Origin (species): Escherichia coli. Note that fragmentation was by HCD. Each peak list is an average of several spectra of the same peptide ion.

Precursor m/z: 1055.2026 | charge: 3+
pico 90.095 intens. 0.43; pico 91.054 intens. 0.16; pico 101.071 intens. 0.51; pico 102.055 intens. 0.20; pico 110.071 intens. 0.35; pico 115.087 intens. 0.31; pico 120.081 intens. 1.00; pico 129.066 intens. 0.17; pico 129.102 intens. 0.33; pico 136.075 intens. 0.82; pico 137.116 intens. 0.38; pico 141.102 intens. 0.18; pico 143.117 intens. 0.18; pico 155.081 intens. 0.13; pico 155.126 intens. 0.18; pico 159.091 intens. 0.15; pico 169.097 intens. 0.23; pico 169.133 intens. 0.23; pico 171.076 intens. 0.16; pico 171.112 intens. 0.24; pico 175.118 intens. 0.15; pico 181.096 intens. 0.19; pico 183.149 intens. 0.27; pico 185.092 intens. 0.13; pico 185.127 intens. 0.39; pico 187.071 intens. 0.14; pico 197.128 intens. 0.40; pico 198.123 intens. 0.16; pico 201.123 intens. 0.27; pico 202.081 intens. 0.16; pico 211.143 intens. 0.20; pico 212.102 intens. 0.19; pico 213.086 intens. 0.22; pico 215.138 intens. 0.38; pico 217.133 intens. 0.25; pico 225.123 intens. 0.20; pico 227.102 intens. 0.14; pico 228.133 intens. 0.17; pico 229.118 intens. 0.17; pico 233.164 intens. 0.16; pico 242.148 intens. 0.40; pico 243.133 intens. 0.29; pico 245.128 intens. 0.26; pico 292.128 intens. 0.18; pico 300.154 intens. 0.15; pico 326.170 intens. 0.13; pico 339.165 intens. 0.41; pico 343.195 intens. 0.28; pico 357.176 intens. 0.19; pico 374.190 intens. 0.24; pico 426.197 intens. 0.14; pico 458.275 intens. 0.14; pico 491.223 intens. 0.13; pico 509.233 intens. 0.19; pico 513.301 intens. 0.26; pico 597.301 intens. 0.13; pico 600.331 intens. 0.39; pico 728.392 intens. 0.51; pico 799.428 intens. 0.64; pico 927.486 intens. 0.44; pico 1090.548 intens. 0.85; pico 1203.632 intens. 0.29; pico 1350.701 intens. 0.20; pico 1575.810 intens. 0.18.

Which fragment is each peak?
y1 (185.127); y2 (242.148); y3 (343.195); y5 (513.301); y6 (600.331); y7 (728.392); y8 (799.428); y9 (927.486); y10 (1090.548); y11 (1203.632); y12 (1350.701); y14 (1575.810); b2 (243.133); b3 (357.176); y3-NH3 (326.170); b2-H2O (225.123); b3-H2O (339.165); b4-H2O (426.197); a1 (102.055); a2 (215.138); int. GL-CO (143.117); int. GL (171.112); int. SP (185.092); int. NS (202.081); int. PF-CO (217.133); int. LN (228.133); int. PF (245.128); int. YQ (292.128); int. YQAQ (491.223); imm Q (101.071); imm F (120.081); imm Y (136.075)

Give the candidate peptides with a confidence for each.
#1 ELNSTQPFQLLETSPQFIYQAQSGLTGR(+10) | high, 99%

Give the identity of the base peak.
m/z 120.081 is assigned as imm F, that is, the immonium ion of phenylalanine.

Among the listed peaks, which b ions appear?
b2 and b3.

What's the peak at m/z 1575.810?
m/z 1575.810 is due to y14, that is, the last 14 residues (PQFIYQAQSGLTGR), charge 1+.

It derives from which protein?
Membrane protein insertase YidC (yidC, P25714), residues 90 to 117.